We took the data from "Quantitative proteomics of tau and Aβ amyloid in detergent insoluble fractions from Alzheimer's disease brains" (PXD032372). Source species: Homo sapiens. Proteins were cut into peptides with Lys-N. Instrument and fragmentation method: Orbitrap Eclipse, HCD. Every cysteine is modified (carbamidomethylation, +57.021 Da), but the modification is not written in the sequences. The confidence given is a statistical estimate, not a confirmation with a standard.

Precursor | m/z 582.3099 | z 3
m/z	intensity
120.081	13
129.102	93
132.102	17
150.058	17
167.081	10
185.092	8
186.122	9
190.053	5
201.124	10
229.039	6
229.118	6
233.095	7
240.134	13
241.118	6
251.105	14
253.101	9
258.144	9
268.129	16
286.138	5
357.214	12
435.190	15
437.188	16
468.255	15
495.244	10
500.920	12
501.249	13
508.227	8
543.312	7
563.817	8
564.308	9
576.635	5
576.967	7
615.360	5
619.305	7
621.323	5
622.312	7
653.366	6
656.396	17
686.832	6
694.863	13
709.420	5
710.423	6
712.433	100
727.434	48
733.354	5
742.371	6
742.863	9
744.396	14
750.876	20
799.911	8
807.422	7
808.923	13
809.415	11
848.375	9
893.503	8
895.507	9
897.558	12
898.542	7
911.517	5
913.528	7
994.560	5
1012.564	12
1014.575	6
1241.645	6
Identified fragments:
ion	m/z
y1	132.102
y6	712.433
y8	897.558
y9	1012.564
y10++	563.817
y11	1241.645
y11++	621.323
y12++	694.863
y13++	744.396
y14++	808.923
b2	258.144
b3	357.214
b5	619.305
b6	733.354
b7	848.375
b13++	750.876
b14++	807.422
y9-H2O	994.560
y14-H2O++	799.911
b2-H2O	240.134
b2-NH3	241.118
b13-NH3++	742.371
parent-NH3+++	576.635
GK internal	186.122
EV-CO internal	201.124
EV internal	229.118
PRVD internal	468.255
imm F	120.081
parent-NH3+++ iso1	576.967
Likeliest peptide: KEVFDNDGKPRVDIL
Estimated confidence: very strong
PTMs: none; Monoisotopic mass: 1743.9155 Da; Precursor error: -4.4 ppm; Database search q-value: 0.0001; From protein: Protein phosphatase 3 catalytic subunit alpha (PPP3CA, Q08209); Protein's organism: Homo sapiens; Precursor neutral mass: 1743.908 Da
Likely also present: KEITALAPSTM, charge 2, m/z 581.31; its peaks: y1 150.058, y2 251.105, y4 435.190, b5 543.312, b6 656.396, b7 727.434, b9 911.517